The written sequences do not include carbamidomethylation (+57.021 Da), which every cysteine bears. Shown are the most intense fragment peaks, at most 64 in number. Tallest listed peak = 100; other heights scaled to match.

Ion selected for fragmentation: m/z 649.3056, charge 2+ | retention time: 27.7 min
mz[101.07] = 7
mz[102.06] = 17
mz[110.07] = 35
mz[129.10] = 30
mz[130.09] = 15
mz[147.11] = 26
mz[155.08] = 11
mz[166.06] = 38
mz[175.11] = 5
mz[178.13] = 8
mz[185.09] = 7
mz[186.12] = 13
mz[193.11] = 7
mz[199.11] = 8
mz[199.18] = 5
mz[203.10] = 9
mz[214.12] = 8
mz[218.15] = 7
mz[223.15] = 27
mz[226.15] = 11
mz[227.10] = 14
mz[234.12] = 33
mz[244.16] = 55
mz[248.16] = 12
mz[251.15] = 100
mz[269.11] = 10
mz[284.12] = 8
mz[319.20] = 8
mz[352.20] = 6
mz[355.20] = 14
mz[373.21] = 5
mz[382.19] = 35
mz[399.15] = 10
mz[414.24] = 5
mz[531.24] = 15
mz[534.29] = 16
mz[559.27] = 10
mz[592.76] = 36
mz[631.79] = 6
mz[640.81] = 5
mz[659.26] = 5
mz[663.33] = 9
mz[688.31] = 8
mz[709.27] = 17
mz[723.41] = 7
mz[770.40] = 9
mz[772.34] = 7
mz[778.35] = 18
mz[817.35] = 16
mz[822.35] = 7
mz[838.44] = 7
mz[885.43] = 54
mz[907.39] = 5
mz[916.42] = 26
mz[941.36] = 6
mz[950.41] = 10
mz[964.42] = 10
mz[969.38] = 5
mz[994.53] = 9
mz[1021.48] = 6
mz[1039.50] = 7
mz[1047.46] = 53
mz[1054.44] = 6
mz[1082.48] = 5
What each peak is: 102.06 -> E immonium; 110.07 -> H immonium; 129.10 -> y1-H2O; 130.09 -> y1-NH3; 147.11 -> y1; 199.11 -> int. EP-CO; 223.15 -> a2; 226.15 -> y2-H2O; 227.10 -> int. EP; 244.16 -> y2; 251.15 -> b2; 269.11 -> int. HM; 355.20 -> y3-H2O; 373.21 -> y3; 382.19 -> b3; 559.27 -> y5; 592.76 -> y10(2+); 688.31 -> y6; 778.35 -> b7-H2O; 817.35 -> y7; 907.39 -> b8-H2O; 916.42 -> y8; 1047.46 -> y9; 1054.44 -> b9
Candidate: LHMVEEGEEPK
Reliability: 0.99
Not ruled out: none
Molecular formula: C55H88N14O20S
Error: -4.1 ppm
Cleavages seen: 9 of 10
Residues the ladder does not order: G7-E8

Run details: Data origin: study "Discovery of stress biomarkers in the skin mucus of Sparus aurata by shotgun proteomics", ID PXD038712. Origin (species): Sparus aurata. The sample: material: skin mucus; treatment: hypoxia. The digest was prepared with trypsin. The mass spectrometer used for acquisition was Q Exactive.